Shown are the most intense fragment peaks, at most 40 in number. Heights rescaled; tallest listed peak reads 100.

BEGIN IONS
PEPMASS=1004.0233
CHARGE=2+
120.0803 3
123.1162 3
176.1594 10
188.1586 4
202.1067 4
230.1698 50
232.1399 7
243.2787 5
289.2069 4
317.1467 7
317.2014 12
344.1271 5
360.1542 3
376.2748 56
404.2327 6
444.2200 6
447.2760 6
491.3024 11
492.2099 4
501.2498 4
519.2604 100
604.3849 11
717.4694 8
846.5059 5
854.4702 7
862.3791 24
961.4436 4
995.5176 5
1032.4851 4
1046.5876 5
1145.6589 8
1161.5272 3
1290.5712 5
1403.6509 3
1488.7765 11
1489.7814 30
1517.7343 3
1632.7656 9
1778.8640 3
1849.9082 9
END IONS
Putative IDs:
1) [TMT6plex]-SSDPMDVAEQ[Deamidated]ILDK[TMT6plex]	0.99
Formula: C80[13C]8H145N17[15N]2O31S; Calculated monoisotopic mass: 2006.0284 Da; Mass error: +1.8 ppm; Matched intensity: 72%; Backbone bonds with an ion: 11 of 13; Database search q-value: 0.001; Protein: VWFA domain-containing protein (NEMVEDRAFT_v1g207953, A7S7E3); Position in protein: 6992-7005; Precursor neutral mass: 2006.032 Da
Assigned peaks:
y1	376.2748
y2	491.3024
y3	604.3849
y4	717.4694
y5	846.5059
y7	1046.5876
y8	1145.6589
y11	1488.7765
b1	317.2014
b2	404.2327
b3	519.2604
b6	862.3791
b7	961.4436
b8	1032.4851
b9	1161.5272
b10	1290.5712
b11	1403.6509
b3-H2O	501.2498
a1	289.2069
int. DPM	344.1271
tag ion	230.1698

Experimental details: Species sampled: Nematostella vectensis. Sample details: material: decellularized mesoglea (extracellular matrix). Enzyme: trypsin. MS used: Q Exactive.